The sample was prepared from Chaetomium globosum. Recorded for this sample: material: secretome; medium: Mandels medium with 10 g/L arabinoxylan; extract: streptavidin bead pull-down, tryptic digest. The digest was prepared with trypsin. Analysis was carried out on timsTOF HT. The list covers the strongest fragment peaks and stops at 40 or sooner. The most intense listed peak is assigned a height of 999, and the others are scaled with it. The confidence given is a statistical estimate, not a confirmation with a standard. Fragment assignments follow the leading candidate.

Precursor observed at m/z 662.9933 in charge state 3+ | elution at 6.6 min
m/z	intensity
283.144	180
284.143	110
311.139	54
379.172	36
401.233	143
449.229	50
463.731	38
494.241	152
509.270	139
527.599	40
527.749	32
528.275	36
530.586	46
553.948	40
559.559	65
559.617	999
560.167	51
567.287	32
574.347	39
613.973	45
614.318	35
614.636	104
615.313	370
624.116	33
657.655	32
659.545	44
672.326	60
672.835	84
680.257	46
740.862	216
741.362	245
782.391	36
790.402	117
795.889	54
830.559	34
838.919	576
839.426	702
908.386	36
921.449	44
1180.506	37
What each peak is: [(559.617, "y14³⁺"), (839.426, "y14²⁺ isotope"), (838.919, "y14²⁺"), (615.313, "y10²⁺"), (741.362, "y12²⁺ isotope"), (740.862, "y12²⁺"), (283.144, "a2"), (401.233, "y6²⁺"), (509.270, "y8²⁺"), (790.402, "y13²⁺"), (672.326, "y11²⁺"), (311.139, "b2"), (613.973, "y15³⁺")]
Possible identities:
#1 FYPVHNPDTDLDELRR, 90%
Mods: none
Molecular formula: C88H131N25O28
Calculated mass: 1985.9595 Da
Bond coverage: 8 of 15
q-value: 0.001
From protein: Uncharacterized protein (CHGG_01393, Q2HEG1)
Residues: 76-91